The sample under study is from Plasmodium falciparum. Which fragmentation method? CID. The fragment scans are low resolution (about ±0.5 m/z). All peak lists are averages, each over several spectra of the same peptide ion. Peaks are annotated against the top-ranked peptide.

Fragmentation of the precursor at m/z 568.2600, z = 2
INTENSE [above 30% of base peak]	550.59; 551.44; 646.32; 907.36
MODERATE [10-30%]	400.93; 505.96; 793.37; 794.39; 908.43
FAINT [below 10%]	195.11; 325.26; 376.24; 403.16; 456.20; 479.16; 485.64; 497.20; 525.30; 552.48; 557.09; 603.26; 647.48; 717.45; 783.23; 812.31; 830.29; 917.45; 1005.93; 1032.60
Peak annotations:
646.32,y5
793.37,y6
907.36,y7
603.26,b5
717.45,b6
325.26,b3-18
647.48,y5+i
908.43,y7+i
Best match: NNNFLNEDR (confident, 99%)
PTMs: none
Formula: C46H70N16O18
Calculated monoisotopic mass: 1134.5054 Da
Intensity explained: 37%
Residues the ladder does not order: E7-R9